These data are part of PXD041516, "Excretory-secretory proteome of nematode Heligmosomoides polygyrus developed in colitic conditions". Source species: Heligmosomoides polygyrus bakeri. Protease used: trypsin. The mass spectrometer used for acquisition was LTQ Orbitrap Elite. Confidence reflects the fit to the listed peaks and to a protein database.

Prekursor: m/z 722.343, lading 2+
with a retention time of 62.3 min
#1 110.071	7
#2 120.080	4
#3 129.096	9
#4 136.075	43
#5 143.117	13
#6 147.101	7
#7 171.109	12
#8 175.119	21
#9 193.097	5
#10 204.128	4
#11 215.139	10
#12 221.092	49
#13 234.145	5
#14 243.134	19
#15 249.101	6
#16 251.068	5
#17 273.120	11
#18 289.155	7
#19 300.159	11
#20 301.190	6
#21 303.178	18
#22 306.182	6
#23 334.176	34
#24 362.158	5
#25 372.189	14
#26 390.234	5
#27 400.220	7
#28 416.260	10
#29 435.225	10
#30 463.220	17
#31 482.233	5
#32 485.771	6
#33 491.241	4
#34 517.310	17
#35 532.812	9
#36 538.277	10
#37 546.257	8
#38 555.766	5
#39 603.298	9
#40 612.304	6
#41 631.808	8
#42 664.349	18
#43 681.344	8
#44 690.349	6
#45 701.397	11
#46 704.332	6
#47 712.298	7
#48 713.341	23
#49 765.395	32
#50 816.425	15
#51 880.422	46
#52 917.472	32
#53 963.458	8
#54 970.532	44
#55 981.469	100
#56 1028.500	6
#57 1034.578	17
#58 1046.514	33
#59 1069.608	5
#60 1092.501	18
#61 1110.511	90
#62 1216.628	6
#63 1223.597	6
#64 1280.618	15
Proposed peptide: YGIETDTM[Oxidation]TLQR
ID confidence: high, 99%
Modified residues: oxidation on M8
Elemental formula: C60H98N16O23S
Calculated mass: 1442.6711 Da
Intensity explained: 74%
Cleavages seen: 11 of 11
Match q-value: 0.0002
Source protein: Neur_chan_memb domain-containing protein (HPBE_LOCUS24667, A0A183GPP8)
Precursor neutral mass: 1442.671 Da
Peak annotations:
y1 175.12
y2 303.18
y3 416.26
y4 517.31
y5 664.35
y6 765.40
y7 880.42
y8 981.47
y8^2 491.24
y9 1110.51
y9^2 555.77
y10 1223.60
y10^2 612.30
y11 1280.62
b2 221.09
b3 334.18
b4 463.22
y6-CH4SO 701.40
y7-CH4SO 816.43
y8-CH4SO 917.47
y8-H2O 963.46
y8-H2O^2 482.23
y9-CH4SO 1046.51
y9-H2O 1092.50
y10-H2O^2 603.30
y11-H2O^2 631.81
b5-H2O 546.26
a2 193.10
a3 306.18
a4 435.23
prec-CH4SO^2 690.35
prec-H2O^2 713.34
internal TL 215.14
internal IE 243.13
imm(Y) 136.08